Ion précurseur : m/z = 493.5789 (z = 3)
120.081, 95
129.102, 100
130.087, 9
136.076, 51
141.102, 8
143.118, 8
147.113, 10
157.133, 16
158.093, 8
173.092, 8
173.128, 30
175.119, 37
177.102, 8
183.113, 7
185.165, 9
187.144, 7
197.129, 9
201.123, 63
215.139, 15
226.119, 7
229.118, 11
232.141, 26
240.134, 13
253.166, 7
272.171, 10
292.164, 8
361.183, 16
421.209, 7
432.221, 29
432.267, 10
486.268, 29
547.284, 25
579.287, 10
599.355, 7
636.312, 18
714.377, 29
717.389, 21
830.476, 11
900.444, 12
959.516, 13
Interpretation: IRTDLDEGFAEGR
Certainty: 99%
Next best: none in contention
Modifications: none
Calculated monoisotopic mass: 1477.7161 Da
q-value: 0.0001
Source protein: Nuclear cap-binding protein subunit 2 (AA0117_g2640, A0A177DUQ3)
Protein positions: 119-131
Cleavage: one end was not made by the enzyme
Order not fixed by the main ion series: I1-D4
Ions assigned: immonium F (120.081); y1-NH3 (158.093); y1 (175.119); y2 (232.141); b2-NH3 (253.166); y3 (361.183); y4 (432.221); b4 (486.268); y5 (579.287); b5 (599.355); y6 (636.312); b6 (714.377); b8 (900.444)

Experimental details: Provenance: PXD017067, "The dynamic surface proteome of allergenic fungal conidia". The peptides come from proteins digested with trypsin. Instrument used: Q Exactive.